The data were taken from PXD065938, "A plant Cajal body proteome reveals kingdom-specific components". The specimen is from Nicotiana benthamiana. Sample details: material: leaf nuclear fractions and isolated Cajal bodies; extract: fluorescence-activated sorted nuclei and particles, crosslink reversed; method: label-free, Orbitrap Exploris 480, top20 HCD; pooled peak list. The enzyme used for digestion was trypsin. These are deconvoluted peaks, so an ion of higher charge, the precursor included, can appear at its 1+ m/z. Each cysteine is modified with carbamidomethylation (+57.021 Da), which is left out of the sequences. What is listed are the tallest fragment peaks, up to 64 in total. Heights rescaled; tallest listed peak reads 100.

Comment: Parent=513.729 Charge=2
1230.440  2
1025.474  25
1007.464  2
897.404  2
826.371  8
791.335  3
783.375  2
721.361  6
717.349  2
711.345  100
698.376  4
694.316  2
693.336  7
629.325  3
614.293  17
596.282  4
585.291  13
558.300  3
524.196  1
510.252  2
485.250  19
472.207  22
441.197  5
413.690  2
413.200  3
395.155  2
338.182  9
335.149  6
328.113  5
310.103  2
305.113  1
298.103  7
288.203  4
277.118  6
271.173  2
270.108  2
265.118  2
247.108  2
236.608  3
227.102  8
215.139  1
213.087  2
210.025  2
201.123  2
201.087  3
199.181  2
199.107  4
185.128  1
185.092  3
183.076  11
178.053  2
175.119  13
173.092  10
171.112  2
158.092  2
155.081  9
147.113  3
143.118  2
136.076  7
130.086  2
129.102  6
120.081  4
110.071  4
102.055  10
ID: EADPEFYR
How sure: 99%
Modifications: none; Formula: C46H63N11O16; Monoisotopic mass: 1025.4454 Da; Observed mass: 1025.443 Da; Residues whose order the peaks leave open: none
Identified fragments: 102.06 a1+; 120.08 immonium F; 136.08 immonium Y; 158.09 y1-NH3+; 173.09 a2+; 175.12 y1+; 183.08 b2-H2O+; 185.09 int. DP-CO; 199.11 int. PE-CO; 201.09 b2+; 213.09 int. DP; 227.10 int. PE; 277.12 int. EF; 298.10 b3-H2O+; 338.18 y2+; 395.16 b4-H2O+; 413.69 y6++; 485.25 y3+; 524.20 b5-H2O+; 596.28 y4-H2O+; 614.29 y4+; 693.34 y5-H2O+; 694.32 y5-NH3+; 711.35 y5+; 826.37 y6+; 897.40 y7+